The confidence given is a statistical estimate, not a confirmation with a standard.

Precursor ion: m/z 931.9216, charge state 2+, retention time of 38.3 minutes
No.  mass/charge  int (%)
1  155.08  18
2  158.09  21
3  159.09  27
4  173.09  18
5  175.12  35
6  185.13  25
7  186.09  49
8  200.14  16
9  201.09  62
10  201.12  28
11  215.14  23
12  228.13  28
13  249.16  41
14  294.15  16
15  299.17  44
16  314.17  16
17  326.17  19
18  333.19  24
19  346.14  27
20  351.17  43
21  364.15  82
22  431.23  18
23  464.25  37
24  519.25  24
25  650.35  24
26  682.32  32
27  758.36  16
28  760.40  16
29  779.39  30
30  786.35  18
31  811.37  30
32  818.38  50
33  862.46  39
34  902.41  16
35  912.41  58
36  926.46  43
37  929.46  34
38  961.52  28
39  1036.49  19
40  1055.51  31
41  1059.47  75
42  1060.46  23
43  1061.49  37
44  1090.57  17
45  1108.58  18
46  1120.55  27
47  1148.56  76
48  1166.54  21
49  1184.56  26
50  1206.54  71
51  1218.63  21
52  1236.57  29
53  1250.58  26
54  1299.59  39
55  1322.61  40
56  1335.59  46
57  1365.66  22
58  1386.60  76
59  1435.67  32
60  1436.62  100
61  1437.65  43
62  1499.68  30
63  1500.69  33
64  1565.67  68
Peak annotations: 173.09 [a2], 201.09 [b2], 294.15 [y2], 346.14 [b3-H2O], 351.17 [y3], 364.15 [b3], 464.25 [y4], 519.25 [y9-H2O 2+], 650.35 [y6], 779.39 [y7], 862.46 [y8-CH4SO], 926.46 [y8], 1055.51 [y9], 1120.55 [y10-CH4SO], 1166.54 [y10-H2O], 1184.56 [y10], 1299.59 [y11], 1322.61 [y12-CH4SO], 1386.60 [y12], 1499.68 [y13], 1500.69 [y13 13C]
Peptide: EAYLSDEEFESVLGM[Oxidation]K
Conf.: 99%
Other contenders: -
Mods: oxidation on M15; Molecular formula: C81H123N17O31S; Share of listed intensity explained: 35%; Bond coverage: 12 of 15; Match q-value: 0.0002; Stretches of unproven order: E1-A2, S11-V12, M15-K16

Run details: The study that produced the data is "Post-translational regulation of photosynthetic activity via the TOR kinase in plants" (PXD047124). Source species: Nicotiana benthamiana. Sample conditions: material: leaf; treatment: biotin labelling; time: 30 min; extract: streptavidin enrichment of biotinylated proteins. Proteolytic enzyme: trypsin. Spectra were recorded on Q Exactive using HCD fragmentation.